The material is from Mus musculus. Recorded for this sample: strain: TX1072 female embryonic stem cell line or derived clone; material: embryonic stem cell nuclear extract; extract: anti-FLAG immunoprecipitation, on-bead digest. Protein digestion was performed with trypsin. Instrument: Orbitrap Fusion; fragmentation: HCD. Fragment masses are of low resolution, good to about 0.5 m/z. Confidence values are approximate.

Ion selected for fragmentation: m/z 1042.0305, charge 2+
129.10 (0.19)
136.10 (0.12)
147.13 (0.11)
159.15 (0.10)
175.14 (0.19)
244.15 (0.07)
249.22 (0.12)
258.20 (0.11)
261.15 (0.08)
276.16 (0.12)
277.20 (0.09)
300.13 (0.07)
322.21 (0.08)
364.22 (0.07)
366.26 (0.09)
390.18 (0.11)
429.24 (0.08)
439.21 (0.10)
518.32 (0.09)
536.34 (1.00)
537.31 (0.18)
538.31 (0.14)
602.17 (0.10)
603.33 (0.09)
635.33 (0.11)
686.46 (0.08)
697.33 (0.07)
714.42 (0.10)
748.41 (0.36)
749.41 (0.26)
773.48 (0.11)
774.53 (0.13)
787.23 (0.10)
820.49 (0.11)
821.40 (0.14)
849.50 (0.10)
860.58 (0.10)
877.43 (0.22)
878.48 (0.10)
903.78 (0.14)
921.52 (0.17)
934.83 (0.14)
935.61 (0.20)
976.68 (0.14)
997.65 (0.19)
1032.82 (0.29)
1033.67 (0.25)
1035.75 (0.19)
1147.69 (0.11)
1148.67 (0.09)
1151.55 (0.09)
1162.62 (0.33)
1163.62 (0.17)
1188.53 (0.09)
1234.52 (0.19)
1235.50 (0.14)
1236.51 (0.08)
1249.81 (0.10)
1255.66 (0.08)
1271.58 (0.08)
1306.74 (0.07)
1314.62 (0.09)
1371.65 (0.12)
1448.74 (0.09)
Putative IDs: {"YLSFNSHSLITANVPYEK": 0.99}
Chemical formula: C96H143N23O29
Calculated mass: 2082.0422 Da
Mass error: +2.0 ppm
Intensity explained: 46%
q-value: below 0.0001
Protein's organism: Mus musculus
Assigned peaks: y1-H2O = 129.10, y1 = 147.13, a2 = 249.22, y2-H2O = 258.20, y2 = 276.16, b2 = 277.20, b3 = 364.22, y3 = 439.21, y4 = 536.34, y4 isotope = 537.31, y5 = 635.33, y12 2+ = 686.46, y6 = 749.41, b14 2+ = 774.53, y7 = 820.49, a7 = 821.40, b7 = 849.50, y15 2+ = 860.58, y8 = 921.52, y10 = 1147.69, y10 isotope = 1148.67, b10 = 1162.62, b10 isotope = 1163.62, a12 = 1306.74, y12 = 1371.65, b13 = 1448.74